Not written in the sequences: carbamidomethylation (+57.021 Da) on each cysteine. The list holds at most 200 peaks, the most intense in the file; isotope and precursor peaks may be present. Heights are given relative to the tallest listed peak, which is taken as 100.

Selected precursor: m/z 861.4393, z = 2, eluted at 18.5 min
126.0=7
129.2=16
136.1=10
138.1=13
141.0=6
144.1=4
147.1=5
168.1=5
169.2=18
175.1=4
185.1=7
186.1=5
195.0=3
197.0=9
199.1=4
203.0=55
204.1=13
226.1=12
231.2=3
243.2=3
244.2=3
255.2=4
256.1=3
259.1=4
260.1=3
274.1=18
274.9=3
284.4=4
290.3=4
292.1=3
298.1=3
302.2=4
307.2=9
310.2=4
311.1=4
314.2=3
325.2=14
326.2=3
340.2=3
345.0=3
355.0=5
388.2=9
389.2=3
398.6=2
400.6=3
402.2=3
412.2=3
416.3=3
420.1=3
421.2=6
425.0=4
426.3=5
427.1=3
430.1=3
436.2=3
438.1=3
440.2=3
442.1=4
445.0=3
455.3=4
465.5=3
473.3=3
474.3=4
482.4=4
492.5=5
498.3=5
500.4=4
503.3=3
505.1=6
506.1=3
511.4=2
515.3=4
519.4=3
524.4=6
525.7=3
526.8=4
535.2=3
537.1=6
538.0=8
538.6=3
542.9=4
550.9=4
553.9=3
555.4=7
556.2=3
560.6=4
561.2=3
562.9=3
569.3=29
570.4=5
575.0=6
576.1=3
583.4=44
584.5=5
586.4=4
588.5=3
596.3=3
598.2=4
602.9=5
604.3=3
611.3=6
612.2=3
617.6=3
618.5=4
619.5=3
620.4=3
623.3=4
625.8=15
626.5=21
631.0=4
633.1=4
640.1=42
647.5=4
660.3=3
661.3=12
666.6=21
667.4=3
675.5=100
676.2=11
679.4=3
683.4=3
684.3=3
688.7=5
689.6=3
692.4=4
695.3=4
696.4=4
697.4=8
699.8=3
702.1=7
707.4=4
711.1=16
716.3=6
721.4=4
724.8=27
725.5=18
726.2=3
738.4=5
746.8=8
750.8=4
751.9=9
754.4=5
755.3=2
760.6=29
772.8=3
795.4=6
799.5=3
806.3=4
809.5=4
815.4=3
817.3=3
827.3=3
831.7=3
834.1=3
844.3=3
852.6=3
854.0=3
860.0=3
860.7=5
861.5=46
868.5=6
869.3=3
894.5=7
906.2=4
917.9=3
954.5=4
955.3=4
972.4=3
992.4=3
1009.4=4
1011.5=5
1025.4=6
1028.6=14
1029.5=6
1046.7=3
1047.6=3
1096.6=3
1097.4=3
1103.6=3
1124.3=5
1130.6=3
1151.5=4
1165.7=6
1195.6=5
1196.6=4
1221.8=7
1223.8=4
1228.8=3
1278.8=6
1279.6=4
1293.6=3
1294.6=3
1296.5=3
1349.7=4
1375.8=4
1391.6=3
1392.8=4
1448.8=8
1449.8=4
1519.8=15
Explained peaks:
m/z 203.0: y2 +PS
m/z 274.1: y3 +A
m/z 1096.6: y10
m/z 226.1: b2 +KP
m/z 325.2: b3 +V
m/z 555.4: b5 +TE
m/z 626.5: b6 +A
m/z 754.4: b7 +Q
m/z 868.5: b8 +N
m/z 1028.6: b9 +C
m/z 1165.7: b10 +H
m/z 583.4: b10^2
m/z 1349.7: b12 +LA
m/z 675.5: b12^2
m/z 1448.8: b13 +V
m/z 1519.8: b14 +A
m/z 760.6: b14^2
m/z 307.2: b3-H2O
m/z 640.1: b11^2 or y12-H2O^2
m/z 755.3: b7+i
m/z 869.3: b8+i
m/z 1029.5: b9+i
m/z 1097.4: y10+i
m/z 1449.8: b13+i
Shortlist:
  KPVTEAQNCHLAVAPS	0.99
Modified residues: only the fixed ones
Calculated mass: 1720.8567 Da
Intensity explained: 32%
Bond coverage: 11 of 15
Termini: one end was not made by the enzyme
Order taken from the database: K1-P2, T4-E5, L11-A12, P15-S16

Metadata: This sample is of Sus scrofa domesticus origin. Sample conditions: strain: Yorkshire; material: seminal plasma extracellular vesicles; extract: ultracentrifugation-isolated vesicles, urea lysis, FASP trypsin digest. The peptides come from proteins digested with trypsin. Setup: Orbitrap Fusion, HCD. Fragment tolerance: 0.5 m/z.